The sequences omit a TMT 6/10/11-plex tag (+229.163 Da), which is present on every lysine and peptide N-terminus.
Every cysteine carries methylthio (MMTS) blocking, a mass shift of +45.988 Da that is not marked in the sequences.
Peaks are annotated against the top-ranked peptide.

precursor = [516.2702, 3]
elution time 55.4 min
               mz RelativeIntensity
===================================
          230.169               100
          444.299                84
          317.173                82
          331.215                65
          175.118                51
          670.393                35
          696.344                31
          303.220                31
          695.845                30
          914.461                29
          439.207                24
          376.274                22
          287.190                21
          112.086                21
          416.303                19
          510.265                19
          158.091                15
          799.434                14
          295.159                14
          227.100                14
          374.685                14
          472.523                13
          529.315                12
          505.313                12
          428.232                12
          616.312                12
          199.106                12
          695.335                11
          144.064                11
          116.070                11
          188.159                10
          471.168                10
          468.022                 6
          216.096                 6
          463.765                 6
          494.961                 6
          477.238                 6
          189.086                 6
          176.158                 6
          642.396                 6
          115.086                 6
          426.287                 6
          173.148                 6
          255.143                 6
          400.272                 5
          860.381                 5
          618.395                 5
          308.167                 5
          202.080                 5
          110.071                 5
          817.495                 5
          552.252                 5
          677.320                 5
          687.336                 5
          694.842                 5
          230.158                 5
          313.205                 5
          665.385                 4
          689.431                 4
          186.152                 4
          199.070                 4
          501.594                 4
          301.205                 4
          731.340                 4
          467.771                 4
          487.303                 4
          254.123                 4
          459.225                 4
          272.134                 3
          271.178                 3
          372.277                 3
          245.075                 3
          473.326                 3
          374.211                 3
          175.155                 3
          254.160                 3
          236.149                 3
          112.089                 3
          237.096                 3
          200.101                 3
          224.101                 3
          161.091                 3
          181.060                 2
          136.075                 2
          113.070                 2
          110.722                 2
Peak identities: tag ion = 230.169; b2 = 444.299; y5^2 = 317.173; b1 = 331.215; y1 = 175.118; b4 = 670.393; a1 = 303.220; b6 = 914.461; y7^2 = 439.207; immonium R-17 = 112.086; a2 = 416.303; parent-18^3 = 510.265; y1-17 = 158.091; b5 = 799.434; internal PE = 227.100; y6^2 = 374.685; y3-17 = 428.232; y5-17 = 616.312; internal PE-28 = 199.106; internal PEED = 471.168; internal TS = 189.086; a4 = 642.396; b2-18 = 426.287; y7-17 = 860.381; y5-18^2 = 308.167; internal SN = 202.080; y9^2 = 552.252; y2-18 = 313.205; y6-17 = 731.340; internal TSNR = 459.225; internal ED = 245.075; internal TS-28 = 161.091
Assignment: TLPEEDTSNRR (fairly high, 95%)
Modified residues: only the fixed ones
Formula: C60[13C]4H108N19[15N]O24
Calculated mass: 1545.7950 Da
Error: -4.0 ppm
Explained intensity: 66%
Bond coverage: 6 of 10
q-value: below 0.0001
Species: Rattus norvegicus

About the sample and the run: The study's record names Mus musculus and Rattus norvegicus. Proteolysis: trypsin. Instrument used: Q Exactive HF.